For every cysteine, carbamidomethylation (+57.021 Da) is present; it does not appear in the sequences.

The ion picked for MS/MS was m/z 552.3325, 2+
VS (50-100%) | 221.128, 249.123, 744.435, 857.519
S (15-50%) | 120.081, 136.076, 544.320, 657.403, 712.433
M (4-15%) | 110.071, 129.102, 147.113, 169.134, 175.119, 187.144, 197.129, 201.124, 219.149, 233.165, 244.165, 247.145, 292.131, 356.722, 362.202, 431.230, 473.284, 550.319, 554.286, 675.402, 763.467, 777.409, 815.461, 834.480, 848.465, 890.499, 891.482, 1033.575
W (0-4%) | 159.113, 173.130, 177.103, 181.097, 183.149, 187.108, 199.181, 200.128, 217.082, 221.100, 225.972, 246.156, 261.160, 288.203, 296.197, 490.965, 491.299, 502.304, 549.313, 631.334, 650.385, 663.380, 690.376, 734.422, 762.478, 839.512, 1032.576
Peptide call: VFISLQQIR (confidence 99%)
Mods: none
Calculated monoisotopic mass: 1102.6499 Da
Error: +0.5 ppm
Cleavages seen: 6 of 8
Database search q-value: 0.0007
Measured neutral mass: 1102.650 Da
Stretches of unproven order: V1-F2
Identified fragments:
y1 175.119
y2 288.203
y4 544.320
y5 657.403
y6 744.435
y7 857.519
b2 247.145
y7-H2O 839.512
a2 219.149
imm F 120.081

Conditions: Sample from Scophthalmus maximus. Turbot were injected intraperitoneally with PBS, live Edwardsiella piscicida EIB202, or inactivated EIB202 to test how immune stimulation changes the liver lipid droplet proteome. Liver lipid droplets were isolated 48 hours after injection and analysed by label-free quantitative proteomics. Recorded for this sample: material: liver lipid droplets; time: 48 hours post-injection; treatment: PBS injection (control). Digestion: trypsin. Precursors were fragmented using HCD; instrument: Q Exactive HF.